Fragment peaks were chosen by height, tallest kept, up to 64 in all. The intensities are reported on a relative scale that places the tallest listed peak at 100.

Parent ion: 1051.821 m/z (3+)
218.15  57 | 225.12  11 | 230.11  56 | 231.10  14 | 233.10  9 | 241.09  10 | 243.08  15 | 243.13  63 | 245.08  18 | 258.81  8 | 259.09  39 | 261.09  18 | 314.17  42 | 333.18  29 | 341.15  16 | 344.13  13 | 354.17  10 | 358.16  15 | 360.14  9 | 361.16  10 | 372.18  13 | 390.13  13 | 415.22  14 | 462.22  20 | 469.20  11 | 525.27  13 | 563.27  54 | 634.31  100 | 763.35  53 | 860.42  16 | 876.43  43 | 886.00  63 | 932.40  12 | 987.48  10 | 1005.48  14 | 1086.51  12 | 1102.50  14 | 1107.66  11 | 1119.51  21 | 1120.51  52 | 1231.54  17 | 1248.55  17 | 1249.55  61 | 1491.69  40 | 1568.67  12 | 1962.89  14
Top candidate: ALETQMEEMKTQLEELEDELQ(deam)ATEDAK - 99%
PTMs: deamidation on Q21
Elemental formula: C130H213N31O55S2
Share of listed intensity explained: 81%
Bond coverage: 15 of 26
From protein: Myosin-11 (MYH11, P35749)
Protein's organism: Homo sapiens
Annotated peaks: 218.15 (y(2)), 225.12 (int. LE-18), 230.11 (int. TQ), 231.10 (int. ET), 233.10 (int. ME-28), 241.09 (int. EE-18), 243.08 (int. ME-18), 243.13 (int. LE), 245.08 (int. ED), 259.09 (int. EE), 261.09 (int. ME), 314.17 (b(3)), 333.18 (y(3)), 354.17 (int. LEE-18), 358.16 (int. LED), 361.16 (int. TQM), 372.18 (int. LEE), 415.22 (b(4)), 462.22 (y(4)), 525.27 (b(5)-18), 563.27 (y(5)), 634.31 (y(6)), 763.35 (y(7)), 876.43 (y(8)), 932.40 (b(8)), 987.48 (y(9)-18), 1005.48 (y(9)), 1102.50 (y(10)-18), 1120.51 (y(10)), 1231.54 (y(11)-18), 1249.55 (y(11)), 1491.69 (y(13)), 1962.89 (y(17))

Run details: The biological source of the sample is Homo sapiens. Label-free proteomics profiled prostate tissues from prostate cancer patients across five Gleason-based grades relative to benign prostatic hyperplasia to find proteins that separate low and high grade disease. This deposit contains only the five benign prostatic hyperplasia tissues. The sample: material: prostate tissue; clinical group: benign prostatic hyperplasia. Protein digestion was performed with trypsin. MS instrument: Q Exactive | fragmentation: HCD.